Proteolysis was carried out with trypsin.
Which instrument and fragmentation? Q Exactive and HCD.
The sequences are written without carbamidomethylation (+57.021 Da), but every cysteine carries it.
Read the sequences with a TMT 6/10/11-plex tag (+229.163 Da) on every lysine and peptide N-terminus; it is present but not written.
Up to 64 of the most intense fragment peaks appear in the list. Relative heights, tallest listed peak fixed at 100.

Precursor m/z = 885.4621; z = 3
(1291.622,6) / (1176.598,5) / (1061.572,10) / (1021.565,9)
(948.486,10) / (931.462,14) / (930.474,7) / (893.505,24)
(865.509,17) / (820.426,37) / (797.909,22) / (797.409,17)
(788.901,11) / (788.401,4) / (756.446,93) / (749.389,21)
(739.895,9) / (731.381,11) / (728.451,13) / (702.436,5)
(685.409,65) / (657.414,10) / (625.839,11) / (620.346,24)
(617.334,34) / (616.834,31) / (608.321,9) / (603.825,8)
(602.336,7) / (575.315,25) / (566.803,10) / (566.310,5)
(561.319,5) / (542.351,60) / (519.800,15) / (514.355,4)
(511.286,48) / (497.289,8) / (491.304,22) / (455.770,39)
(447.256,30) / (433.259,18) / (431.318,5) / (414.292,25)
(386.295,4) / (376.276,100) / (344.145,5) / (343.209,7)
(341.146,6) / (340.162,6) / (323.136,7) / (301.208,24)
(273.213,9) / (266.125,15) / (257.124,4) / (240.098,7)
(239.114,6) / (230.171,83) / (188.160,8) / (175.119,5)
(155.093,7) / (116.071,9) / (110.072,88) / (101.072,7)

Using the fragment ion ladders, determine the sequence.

With a charge of 3+, the precursor at m/z 885.4621 amounts to 2653.364 Da as a neutral molecule.

We read the y series from the C-terminus, starting from water plus a proton (19.018):
y1 376.276: +357.258 = K(+229.16)
y2 491.304: +115.028 = D
y3 620.346: +129.042 = E
y4 749.389: +129.043 = E
y5 820.426: +71.037 = A
y6 948.486: +128.060 = Q
y7 1061.572: +113.086 = L/I
y8 1176.598: +115.026 = D
y9 1291.622: +115.024 = D
Whole peptide (MH+) minus the last y ion: 1362.75 = unidentified residues

b ladder, starting at 1.007 for a proton, read from the N-terminus:
b1 301.208: +300.201 = A with the terminal +229.16
b2 414.292: +113.084 = L/I
b3 542.351: +128.059 = Q
b4 685.409: +143.058 = E(+14.02)
b5 756.446: +71.037 = A
b6 893.505: +137.059 = H
b7 1021.565: +128.060 = Q

From b 1021.565, y 1291.622 and the neutral mass: 342.19 = a gap, perhaps R + W

These steps get as far as ALQE(me)AHQ{342.19}DDLQAEEDK, leaving the gaps open. I and L are not distinguished.

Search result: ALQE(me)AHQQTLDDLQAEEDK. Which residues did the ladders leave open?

- QTL: calculated 342.190, observed 342.19
Whole peptide: calculated 2653.360 Da, measured 2653.364.

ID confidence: 0.90
Matched peaks: imm(Q) (101.072); imm(H) (110.072); tag ion (230.171); int. QQ (257.124); int. HQ (266.125); a1 (273.213); b1 (301.208); int. LDD (344.145); y1 (376.276); a2 (386.295); b2 (414.292); b6 2+ (447.256); y2 (491.304); b7 2+ (511.286); a3 (514.355); b3 (542.351); b8-H2O 2+ (566.310); b8-NH3 2+ (566.803); b8 2+ (575.315); y3-H2O (602.336); b9-H2O 2+ (616.834); b9-H2O 2+ iso1 (617.334); y3 (620.346); b9 2+ (625.839); a4 (657.414); b4 (685.409); a5 (728.451); y4-H2O (731.381); b11 2+ (739.895); y4 (749.389); b5 (756.446); b12-H2O 2+ (788.401); b12-NH3 2+ (788.901); b12 2+ (797.409); b12 2+ iso1 (797.909); y5 (820.426); a6 (865.509); b6 (893.505); y6-H2O (930.474); y6-NH3 (931.462); y6 (948.486); b7 (1021.565); y7 (1061.572); y8 (1176.598); y9 (1291.622)